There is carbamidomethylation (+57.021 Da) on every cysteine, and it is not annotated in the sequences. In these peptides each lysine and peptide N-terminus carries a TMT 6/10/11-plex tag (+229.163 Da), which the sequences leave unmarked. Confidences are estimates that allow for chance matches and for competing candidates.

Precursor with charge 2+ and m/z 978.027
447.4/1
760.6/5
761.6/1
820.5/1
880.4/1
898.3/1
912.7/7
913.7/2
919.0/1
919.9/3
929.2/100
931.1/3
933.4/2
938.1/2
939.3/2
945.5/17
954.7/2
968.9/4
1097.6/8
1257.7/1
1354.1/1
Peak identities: y2+ 447.4; y5+ 760.6; y8-H3PO4+ 1257.7; b7-H3PO4+ 1097.6; prec-H3PO4++ 929.2; prec-H2O++ 968.9; y5+ isotope 761.6
Possible sequences:
- SPGEAKS(ph)PSEAK [0.80]
- S(ph)PGEAKSPSEAK [0.10]
Measured neutral mass: 1954.039 Da

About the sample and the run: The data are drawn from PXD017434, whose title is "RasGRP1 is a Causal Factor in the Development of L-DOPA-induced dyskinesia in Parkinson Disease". The sample is from Mus musculus. The sample: material: striatum; treatment: L-DOPA; extract: phosphopeptide enrichment (Fe-NTA). Proteolytic enzyme: trypsin. Instrument used: Orbitrap Fusion. Fragmentation used: CID. Fragment m/z values are accurate only to about 0.5.